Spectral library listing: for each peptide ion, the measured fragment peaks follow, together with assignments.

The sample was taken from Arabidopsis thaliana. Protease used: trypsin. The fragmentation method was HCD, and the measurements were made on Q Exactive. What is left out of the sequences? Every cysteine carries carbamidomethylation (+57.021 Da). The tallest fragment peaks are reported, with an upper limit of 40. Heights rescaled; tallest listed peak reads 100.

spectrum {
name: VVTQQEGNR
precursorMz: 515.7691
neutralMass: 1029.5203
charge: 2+
Ion m/z | norm. int. | assignment
----- | ----- | -----
832.39 | 100 | y7
171.15 | 69 | a2
603.29 | 44 | y5
199.14 | 27 | b2
175.12 | 22 | y1
731.35 | 21 | y6
475.23 | 21 | y4
346.18 | 18 | y3
230.11 | 14 | int. TQ
586.26 | 12 | y5-NH3
714.32 | 12 | y6-NH3
931.46 | 8 | y8
357.17 | 7 | y6-H2O^2
457.23 | 7 | y8-H2O^2
119.08 | 6 | 
815.37 | 6 | y7-NH3
377.66 | 6 | 
129.10 | 6 | 
585.28 | 5 | y5-H2O
287.14 | 5 | 
315.20 | 5 | 
499.29 | 5 | 
244.17 | 5 | 
506.76 | 5 | parent-H2O^2
195.08 | 4 | 
788.37 | 4 | 
201.12 | 4 | int. VT
408.19 | 4 | y7-NH3^2
416.70 | 4 | y7^2
713.34 | 4 | y6-H2O
282.18 | 4 | b3-H2O
240.10 | 4 | 
169.10 | 3 | 
300.19 | 3 | b3
814.38 | 3 | y7-H2O
212.10 | 3 | int. TQ-H2O
342.18 | 3 | 
269.13 | 3 | 
147.11 | 3 | 
225.10 | 3 | 
}
Chance of being right: 99%

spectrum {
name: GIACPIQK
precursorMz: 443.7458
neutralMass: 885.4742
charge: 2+
Ion m/z | norm. int. | assignment
----- | ----- | -----
143.12 | 100 | a2
485.31 | 49 | y4
716.38 | 20 | y6
339.20 | 20 | int. PIQ
258.14 | 19 | y2-NH3
275.17 | 17 | y2
171.11 | 17 | b2
183.15 | 16 | int. PI-CO
232.08 | 14 | int. AC
257.16 | 12 | y2-H2O
645.34 | 8 | y5
211.14 | 8 | int. PI
371.18 | 8 | int. CPI
215.05 | 6 | 
242.15 | 5 | b3
204.08 | 5 | int. AC-CO
388.26 | 4 | y3
133.04 | 4 | imm. C(cam)
147.11 | 4 | y1
240.13 | 4 | 
129.10 | 4 | y1-H2O
628.32 | 4 | y5-NH3
468.28 | 4 | y4-NH3
239.15 | 4 | 
329.13 | 3 | int. ACP
130.09 | 3 | y1-NH3
499.24 | 3 | b5
228.17 | 3 | 
115.09 | 2 | 
627.33 | 2 | 
101.07 | 2 | imm. Q
414.22 | 2 | 
357.21 | 2 | 
238.12 | 2 | 
570.27 | 1 | 
323.17 | 1 | y5^2
467.30 | 1 | y4-H2O
259.18 | 1 | 
258.09 | 1 | int. CP
398.24 | 1 | 
}
Chance of being right: 99%

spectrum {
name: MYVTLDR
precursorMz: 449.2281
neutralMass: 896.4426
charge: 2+
Ion m/z | norm. int. | assignment
----- | ----- | -----
267.12 | 100 | a2
603.35 | 88 | y5
504.28 | 52 | y4
279.13 | 50 | 
175.12 | 49 | y1
222.10 | 38 | 
766.41 | 35 | y6
136.08 | 33 | imm. Y
104.05 | 32 | imm. M
120.08 | 20 | 
616.27 | 19 | 
229.16 | 17 | 
129.10 | 16 | 
295.11 | 15 | b2
273.12 | 14 | y2-NH3
329.19 | 10 | 
235.14 | 10 | int. YV-CO
403.23 | 9 | y3
131.08 | 9 | 
232.14 | 8 | 
201.12 | 8 | int. VT
386.20 | 8 | y3-NH3
571.32 | 7 | 
173.13 | 6 | int. VT-CO
458.24 | 6 | 
148.08 | 6 | 
684.41 | 6 | 
187.14 | 6 | 
130.09 | 6 | 
158.09 | 6 | y1-NH3
219.15 | 6 | 
799.43 | 6 | 
487.25 | 6 | y4-NH3
585.34 | 5 | y5-H2O
263.14 | 5 | int. YV
404.19 | 5 | 
173.43 | 5 | 
159.08 | 4 | 
193.10 | 4 | 
110.07 | 4 | 
}
Chance of being right: 99%